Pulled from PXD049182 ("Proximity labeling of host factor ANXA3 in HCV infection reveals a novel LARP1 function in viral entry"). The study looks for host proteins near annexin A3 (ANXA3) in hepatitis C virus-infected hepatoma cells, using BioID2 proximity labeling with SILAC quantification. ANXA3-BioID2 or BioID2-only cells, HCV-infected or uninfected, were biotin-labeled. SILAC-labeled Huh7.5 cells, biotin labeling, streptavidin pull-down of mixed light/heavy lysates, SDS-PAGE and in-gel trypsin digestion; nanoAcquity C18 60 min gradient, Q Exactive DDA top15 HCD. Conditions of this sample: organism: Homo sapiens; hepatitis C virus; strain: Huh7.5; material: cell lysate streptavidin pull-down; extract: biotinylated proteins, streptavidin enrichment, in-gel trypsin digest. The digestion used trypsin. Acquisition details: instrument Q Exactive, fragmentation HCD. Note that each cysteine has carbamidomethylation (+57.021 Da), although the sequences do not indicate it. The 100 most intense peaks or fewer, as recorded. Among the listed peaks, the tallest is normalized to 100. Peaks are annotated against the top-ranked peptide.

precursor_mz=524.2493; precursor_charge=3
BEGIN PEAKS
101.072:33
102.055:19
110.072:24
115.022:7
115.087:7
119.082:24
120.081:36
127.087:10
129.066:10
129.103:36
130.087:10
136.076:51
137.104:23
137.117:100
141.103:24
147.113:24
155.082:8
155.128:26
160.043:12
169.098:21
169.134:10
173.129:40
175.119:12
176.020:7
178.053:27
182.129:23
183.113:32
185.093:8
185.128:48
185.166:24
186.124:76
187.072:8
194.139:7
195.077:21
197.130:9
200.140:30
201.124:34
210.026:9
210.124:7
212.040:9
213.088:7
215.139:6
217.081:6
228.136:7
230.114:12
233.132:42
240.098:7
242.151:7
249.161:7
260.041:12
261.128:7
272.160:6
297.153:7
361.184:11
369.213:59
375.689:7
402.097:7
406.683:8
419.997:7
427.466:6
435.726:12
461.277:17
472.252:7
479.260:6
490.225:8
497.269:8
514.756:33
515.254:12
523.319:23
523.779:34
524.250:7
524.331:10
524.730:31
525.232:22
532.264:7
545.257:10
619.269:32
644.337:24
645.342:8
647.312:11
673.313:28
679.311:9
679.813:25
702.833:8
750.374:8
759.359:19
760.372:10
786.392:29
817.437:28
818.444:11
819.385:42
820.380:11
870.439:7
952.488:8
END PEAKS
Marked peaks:
101.072  immonium Q
102.055  immonium E
120.081  immonium F
185.128  y1
186.124  a2
272.160  y2
297.153  b3-64
369.213  y3
406.683  b7^2
479.260  y4-18
497.269  y4
524.250  prec^3
532.264  y9-18^2
644.337  y5
645.342  y5 iso1
647.312  y11-64^2
679.311  y11^2
759.359  y6
952.488  y8
Possible peptides:
1) NVM(ox)EEGK(+8)DFQPSR(+10) | 99%
Mods: oxidation on M3, a heavy SILAC label on K7 and a heavy SILAC label on R13
Formula: C52[13C]12H101N13[15N]6O24S
Bond coverage: 8 of 12
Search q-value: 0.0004
Protein: Coatomer subunit beta' (COPB2, P35606)
Observed mass: 1569.726 Da